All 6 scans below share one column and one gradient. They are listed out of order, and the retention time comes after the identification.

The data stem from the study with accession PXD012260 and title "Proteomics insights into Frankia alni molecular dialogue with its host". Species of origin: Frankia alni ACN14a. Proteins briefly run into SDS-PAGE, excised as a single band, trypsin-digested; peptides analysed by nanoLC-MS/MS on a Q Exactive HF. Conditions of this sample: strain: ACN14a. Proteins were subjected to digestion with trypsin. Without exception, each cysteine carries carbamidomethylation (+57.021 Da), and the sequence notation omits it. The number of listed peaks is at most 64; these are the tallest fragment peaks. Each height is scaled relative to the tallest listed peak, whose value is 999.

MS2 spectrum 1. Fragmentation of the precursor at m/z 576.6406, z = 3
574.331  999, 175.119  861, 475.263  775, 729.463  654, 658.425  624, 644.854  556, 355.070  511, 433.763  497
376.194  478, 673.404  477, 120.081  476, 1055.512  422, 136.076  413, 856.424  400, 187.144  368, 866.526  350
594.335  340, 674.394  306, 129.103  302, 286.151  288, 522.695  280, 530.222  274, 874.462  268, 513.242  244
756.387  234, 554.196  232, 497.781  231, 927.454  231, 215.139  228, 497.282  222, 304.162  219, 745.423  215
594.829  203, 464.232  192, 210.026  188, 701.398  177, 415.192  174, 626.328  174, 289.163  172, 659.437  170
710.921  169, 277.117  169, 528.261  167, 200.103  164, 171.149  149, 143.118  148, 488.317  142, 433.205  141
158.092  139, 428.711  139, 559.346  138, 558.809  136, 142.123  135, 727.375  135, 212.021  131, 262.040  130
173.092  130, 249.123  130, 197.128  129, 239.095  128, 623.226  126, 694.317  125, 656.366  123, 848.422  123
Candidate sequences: {"SGRPDLTEAQVVVSGGR": 0.99}
Assigned peaks:
  158.092 y_1-NH3
  175.119 y_1
  289.163 y_3
  376.194 y_4
  428.711 b_8++
  464.232 b_9++
  475.263 y_5
  513.242 b_5
  528.261 b_10++
  574.331 y_6
  626.328 b_6
  673.404 y_7
  727.375 b_7
  856.424 b_8
  927.454 b_9
  1055.512 b_10
Recorded at 38.1 min

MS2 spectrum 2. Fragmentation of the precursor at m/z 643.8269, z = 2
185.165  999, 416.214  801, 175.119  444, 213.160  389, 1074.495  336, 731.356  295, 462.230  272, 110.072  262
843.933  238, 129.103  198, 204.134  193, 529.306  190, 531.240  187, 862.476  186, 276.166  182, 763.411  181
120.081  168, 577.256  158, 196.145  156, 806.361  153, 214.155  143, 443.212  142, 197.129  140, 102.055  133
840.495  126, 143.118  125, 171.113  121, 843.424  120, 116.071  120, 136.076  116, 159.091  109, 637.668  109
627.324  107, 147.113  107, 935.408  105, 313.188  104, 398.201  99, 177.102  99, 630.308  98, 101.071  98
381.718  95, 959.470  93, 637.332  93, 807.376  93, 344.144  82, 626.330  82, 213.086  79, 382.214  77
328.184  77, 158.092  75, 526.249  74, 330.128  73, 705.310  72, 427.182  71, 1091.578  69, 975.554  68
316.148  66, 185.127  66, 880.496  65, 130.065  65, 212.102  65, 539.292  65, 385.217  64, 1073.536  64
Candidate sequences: {"IVDDITVDPDGK": 0.99}
Assigned peaks:
  129.103 y_1-H2O
  147.113 y_1
  185.165 a_2
  204.134 y_2
  213.160 b_2
  316.148 int. TVD
  328.184 b_3
  330.128 int. VDD
  344.144 int. DDI
  398.201 y_4-H2O
  416.214 y_4
  427.182 int. VDPD
  443.212 b_4
  531.240 y_5
  630.308 y_6
  731.356 y_7
  959.470 y_9
  1074.495 y_10
Recorded at 37.6 min

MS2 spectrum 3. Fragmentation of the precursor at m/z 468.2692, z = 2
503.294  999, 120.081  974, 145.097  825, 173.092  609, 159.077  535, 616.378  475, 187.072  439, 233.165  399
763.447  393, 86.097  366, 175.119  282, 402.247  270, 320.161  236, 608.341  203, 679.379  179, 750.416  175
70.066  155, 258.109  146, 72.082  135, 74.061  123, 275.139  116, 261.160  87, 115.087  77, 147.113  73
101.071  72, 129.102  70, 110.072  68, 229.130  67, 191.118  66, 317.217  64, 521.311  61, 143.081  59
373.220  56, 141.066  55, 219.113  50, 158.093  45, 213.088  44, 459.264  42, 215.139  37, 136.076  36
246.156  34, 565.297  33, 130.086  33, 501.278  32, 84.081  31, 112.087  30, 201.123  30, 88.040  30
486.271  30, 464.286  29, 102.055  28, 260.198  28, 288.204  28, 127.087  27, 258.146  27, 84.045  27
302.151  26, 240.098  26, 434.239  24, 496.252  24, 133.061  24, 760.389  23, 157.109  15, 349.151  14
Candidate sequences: {"TAFITGVAR": 0.99}
Assigned peaks:
  72.082 imm V
  74.061 a_1
  86.097 imm L/I
  112.087 imm R-NH3
  120.081 imm F
  141.066 int. TG-H2O
  145.097 a_2
  157.109 y_1-H2O
  158.093 y_1-NH3
  159.077 int. TG
  173.092 b_2
  175.119 y_1
  191.118 int. AF-CO
  215.139 int. IT
  219.113 int. AF
  229.130 y_2-NH3
  233.165 int. FI-CO
  246.156 y_2
  258.146 int. TGV
  261.160 int. FI
  302.151 b_3-H2O
  320.161 b_3
  373.220 y_7-H2O++
  402.247 y_4
  459.264 parent-H2O++
  486.271 y_5-NH3
  503.294 y_5
  616.378 y_6
  763.447 y_7
Recorded at 34.7 min

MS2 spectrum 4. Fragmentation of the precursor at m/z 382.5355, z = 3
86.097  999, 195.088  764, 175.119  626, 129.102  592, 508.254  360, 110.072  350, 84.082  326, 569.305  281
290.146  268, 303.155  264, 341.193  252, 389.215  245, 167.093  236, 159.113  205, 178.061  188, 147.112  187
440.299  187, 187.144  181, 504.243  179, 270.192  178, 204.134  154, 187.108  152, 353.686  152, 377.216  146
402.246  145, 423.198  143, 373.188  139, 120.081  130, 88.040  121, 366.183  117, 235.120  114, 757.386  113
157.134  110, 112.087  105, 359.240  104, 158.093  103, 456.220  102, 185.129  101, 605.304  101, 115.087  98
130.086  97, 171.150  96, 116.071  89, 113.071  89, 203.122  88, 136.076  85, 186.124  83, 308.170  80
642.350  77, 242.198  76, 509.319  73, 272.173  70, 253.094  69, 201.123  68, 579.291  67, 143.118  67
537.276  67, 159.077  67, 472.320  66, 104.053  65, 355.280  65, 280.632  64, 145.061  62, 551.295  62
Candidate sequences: {"RILGSDDVDR": 0.99}
Assigned peaks:
  86.097 imm L/I
  88.040 imm D
  112.087 imm R-NH3
  158.093 y_1-NH3
  175.119 y_1
  242.198 a_2
  270.192 b_2
  290.146 y_2
  355.280 a_3
  389.215 y_3
  440.299 b_4
  504.243 y_4
  509.319 b_5-H2O
  757.386 b_7
Recorded at 19.8 min

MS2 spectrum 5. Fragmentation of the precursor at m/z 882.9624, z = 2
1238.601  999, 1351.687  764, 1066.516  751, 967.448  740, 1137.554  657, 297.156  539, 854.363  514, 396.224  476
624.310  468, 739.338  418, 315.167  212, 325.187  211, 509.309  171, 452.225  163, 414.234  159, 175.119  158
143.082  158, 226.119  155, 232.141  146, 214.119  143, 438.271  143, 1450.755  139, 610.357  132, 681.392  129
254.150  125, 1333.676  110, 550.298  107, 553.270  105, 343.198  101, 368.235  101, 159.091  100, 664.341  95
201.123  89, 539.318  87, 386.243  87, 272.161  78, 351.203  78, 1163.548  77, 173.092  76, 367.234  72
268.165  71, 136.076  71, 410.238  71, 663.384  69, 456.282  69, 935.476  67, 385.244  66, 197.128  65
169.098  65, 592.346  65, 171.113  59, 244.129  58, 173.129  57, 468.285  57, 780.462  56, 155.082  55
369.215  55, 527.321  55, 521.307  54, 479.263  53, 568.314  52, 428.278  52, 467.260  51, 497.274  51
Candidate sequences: {"AAATVLTAVLDDATGYGR": 0.99}
Assigned peaks:
  136.076 imm Y
  143.082 b_2
  155.082 int. AT-H2O
  171.113 int. AV
  173.092 int. AT
  173.129 int. TV-CO
  175.119 y_1
  201.123 int. TV
  214.119 b_3
  226.119 int. AAT-H2O
  232.141 y_2
  244.129 int. AAT
  254.150 int. ATV-H2O
  272.161 int. ATV
  297.156 b_4-H2O
  315.167 b_4
  343.198 int. AATV
  385.244 int. ATVL
  396.224 b_5-H2O
  414.234 b_5
  452.225 y_4
  509.309 b_6-H2O
  527.321 b_6
  553.270 y_5
  610.357 b_7-H2O
  624.310 y_6
  681.392 b_8-H2O
  739.338 y_7
  780.462 b_9-H2O
  854.363 y_8
  967.448 y_9
  1066.516 y_10
  1137.554 y_11
  1238.601 y_12
  1333.676 y_13-H2O
  1351.687 y_13
  1450.755 y_14
Recorded at 58.5 min

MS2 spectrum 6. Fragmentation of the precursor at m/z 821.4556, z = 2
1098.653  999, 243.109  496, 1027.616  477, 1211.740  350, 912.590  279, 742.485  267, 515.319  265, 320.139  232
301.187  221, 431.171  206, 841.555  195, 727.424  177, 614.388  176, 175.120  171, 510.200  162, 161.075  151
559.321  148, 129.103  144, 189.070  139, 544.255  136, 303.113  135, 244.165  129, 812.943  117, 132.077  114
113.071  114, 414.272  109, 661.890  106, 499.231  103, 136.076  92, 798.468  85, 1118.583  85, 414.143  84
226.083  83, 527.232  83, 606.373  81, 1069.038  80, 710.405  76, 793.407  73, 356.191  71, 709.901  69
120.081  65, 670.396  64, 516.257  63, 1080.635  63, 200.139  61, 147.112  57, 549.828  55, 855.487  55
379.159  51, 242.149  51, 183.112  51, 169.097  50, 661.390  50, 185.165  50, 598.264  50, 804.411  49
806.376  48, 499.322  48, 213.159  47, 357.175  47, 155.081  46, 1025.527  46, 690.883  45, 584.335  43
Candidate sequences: {"GMNQLADAVKVTLGPK": 0.99}
Assigned peaks:
  129.103 y_1-H2O
  147.112 y_1
  155.081 int. GP
  161.075 a_2
  189.070 b_2
  242.149 int. QL
  243.109 int. NQ
  244.165 y_2
  301.187 y_3
  303.113 b_3
  356.191 int. NQL
  357.175 int. ADAV
  414.143 b_4-NH3
  414.272 y_4
  431.171 b_4
  515.319 y_5
  516.257 a_5
  527.232 b_5-NH3
  544.255 b_5
  549.828 y_11++
  598.264 b_6-NH3
  606.373 y_12++
  614.388 y_6
  661.390 y_13-H2O++
  661.890 y_13-NH3++
  670.396 y_13++
  727.424 y_14++
  742.485 y_7
  812.943 parent-NH3++
  841.555 y_8
  912.590 y_9
  1027.616 y_10
  1080.635 y_11-H2O
  1098.653 y_11
  1211.740 y_12
Recorded at 49.1 min